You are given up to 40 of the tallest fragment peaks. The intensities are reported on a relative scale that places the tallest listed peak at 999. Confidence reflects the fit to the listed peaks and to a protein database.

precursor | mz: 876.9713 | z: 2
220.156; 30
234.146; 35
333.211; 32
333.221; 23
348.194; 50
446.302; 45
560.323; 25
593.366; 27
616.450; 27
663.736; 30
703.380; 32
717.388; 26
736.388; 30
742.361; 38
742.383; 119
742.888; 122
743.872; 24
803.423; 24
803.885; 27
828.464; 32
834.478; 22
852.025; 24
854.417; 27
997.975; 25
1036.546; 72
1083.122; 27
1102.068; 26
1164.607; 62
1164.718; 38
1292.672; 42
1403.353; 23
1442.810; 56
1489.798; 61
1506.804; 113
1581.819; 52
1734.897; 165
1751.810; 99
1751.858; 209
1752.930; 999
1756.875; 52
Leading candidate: FVTLQQWMLQLMSK
Match probability: 0.90
Calculated monoisotopic mass: 1751.9103 Da | Error: +10.1 ppm | Explained intensity: 17% | Cleavages seen: 7 of 13 | Order not shown by the fragments: W7-M12, S13-K14
Fragment annotation:
1506.804 → y12
1036.546 → y8
1164.607 → y9
1489.798 → y12-NH3
348.194 → b3
1292.672 → y10
234.146 → y2
703.380 → y11++
717.388 → b6
803.423 → y13++

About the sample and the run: The sample was taken from Bos taurus. Digested with trypsin. Mass spectrometer: timsTOF Pro.